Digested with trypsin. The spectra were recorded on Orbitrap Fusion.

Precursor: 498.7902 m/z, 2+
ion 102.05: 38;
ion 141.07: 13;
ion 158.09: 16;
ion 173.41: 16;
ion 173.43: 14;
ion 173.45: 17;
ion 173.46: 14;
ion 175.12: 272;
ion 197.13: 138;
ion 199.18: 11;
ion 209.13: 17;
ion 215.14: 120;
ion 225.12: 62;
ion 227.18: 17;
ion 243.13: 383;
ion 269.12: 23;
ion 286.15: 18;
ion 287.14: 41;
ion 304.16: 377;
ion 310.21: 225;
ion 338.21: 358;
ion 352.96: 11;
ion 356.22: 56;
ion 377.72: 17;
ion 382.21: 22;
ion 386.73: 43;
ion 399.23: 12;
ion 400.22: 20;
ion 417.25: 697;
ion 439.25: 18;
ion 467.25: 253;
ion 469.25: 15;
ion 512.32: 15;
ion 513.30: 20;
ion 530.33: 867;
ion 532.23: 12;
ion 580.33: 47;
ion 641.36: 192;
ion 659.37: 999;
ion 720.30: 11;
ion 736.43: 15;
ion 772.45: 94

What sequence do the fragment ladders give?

Precursor: m/z 498.7902; charge: 2+; neutral mass: 995.566 Da.

y series, reading in from the C-terminus, initial value water plus a proton (19.018):
y1 175.12: +156.10 = R
y2 304.16: +129.04 = E
y3 417.25: +113.09 = L/I
y4 530.33: +113.08 = L/I
y5 659.37: +129.04 = E
y6 772.45: +113.08 = L/I
From the last y ion up to MH+: 224.12 = a gap that this step does not resolve

b series, N-terminal end first, starting from the mass of a proton (1.007):
b? 225.12: +224.11 = a gap that this step does not resolve
b? 338.21: +113.09 = L/I
b? 467.25: +129.04 = E
b? 580.33: +113.08 = L/I
From the end of the b ladder to the whole peptide (MH+, less water): 398.23 = a gap that this step does not resolve

From these steps alone: [gap 224.11]LELLER. Mass does not tell L from I, so L stands for either.

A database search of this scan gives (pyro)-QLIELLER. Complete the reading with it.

- (pyro)-QL: calculated 224.116, observed 224.11
Total: 995.565 Da calculated, 995.566 Da from the precursor.

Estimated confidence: confident
Annotated peaks: [(102.05, "imm. E"), (158.09, "y1-NH3"), (175.12, "y1"), (197.13, "a2"), (199.18, "int. LI-CO"), (215.14, "int. IE-CO"), (225.12, "b2"), (227.18, "int. LI"), (243.13, "int. IE"), (286.15, "y2-H2O"), (287.14, "y2-NH3"), (304.16, "y2"), (310.21, "a3"), (338.21, "b3"), (356.22, "int. LIE"), (377.72, "y6-H2O^2"), (386.73, "y6^2"), (399.23, "y3-H2O"), (400.22, "y3-NH3"), (417.25, "y3"), (467.25, "b4"), (512.32, "y4-H2O"), (513.30, "y4-NH3"), (530.33, "y4"), (580.33, "b5"), (641.36, "y5-H2O"), (659.37, "y5"), (772.45, "y6")]